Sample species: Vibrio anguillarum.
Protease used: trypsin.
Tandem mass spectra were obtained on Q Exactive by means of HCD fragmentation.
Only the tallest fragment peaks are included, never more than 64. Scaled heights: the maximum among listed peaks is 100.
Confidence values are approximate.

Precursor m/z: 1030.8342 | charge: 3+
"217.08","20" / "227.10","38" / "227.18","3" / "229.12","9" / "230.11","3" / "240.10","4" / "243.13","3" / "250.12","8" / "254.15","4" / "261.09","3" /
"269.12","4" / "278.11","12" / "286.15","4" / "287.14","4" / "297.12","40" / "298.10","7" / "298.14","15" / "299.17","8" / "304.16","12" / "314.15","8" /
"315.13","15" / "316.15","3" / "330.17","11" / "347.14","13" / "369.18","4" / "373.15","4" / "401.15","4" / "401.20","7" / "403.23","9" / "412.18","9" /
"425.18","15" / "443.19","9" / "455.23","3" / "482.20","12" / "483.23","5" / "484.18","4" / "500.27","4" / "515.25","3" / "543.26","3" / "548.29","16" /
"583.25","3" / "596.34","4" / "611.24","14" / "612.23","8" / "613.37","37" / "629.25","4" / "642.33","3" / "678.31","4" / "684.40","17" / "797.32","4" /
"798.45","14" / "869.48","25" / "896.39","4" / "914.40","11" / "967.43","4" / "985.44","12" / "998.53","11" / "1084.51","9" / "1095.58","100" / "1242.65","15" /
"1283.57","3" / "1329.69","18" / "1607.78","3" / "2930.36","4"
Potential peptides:
1. EGQQGEWVAVSELANYSFPEANAPIVER (0.99)
Mods: none
Molecular formula: C137H204N36O46
Mass error: +2.5 ppm
Cleavages seen: 16 of 27
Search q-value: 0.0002
From protein: 8-oxo-dGTP diphosphatase (mutT, A0AAW4ADE2)
Location: 99-126
Residues whose order the peaks leave open: E1-Q3, G5-E6, W7-V8, S11-Y16, P24-I25, E27-R28
Peak identities: 304.16 y2, 403.23 y3, 613.37 y5, 684.40 y6, 798.45 y7, 869.48 y8, 998.53 y9, 1095.58 y10, 548.29 y10(2+), 1242.65 y11, 1329.69 y12, 315.13 b3, 443.19 b4, 629.25 b6, 914.40 b8, 985.44 b9, 1084.51 b10, 286.15 y2-18, 596.34 y5-17, 297.12 b3-18, 298.10 b3-17, 425.18 b4-18, 482.20 b5-18, 611.24 b6-18, 797.32 b7-18, 896.39 b8-18, 967.43 b9-18, 287.14 a3, 217.08 internal SE, 227.10 internal PE, 229.12 internal VE, 243.13 internal EL, 250.12 internal NY-28, 278.11 internal NY, 298.14 internal PEA, 299.17 internal LAN, 314.15 internal GQQ, 316.15 internal VSE, 330.17 internal SEL, 373.15 internal GEW, 401.20 internal SELA, 412.18 internal PEAN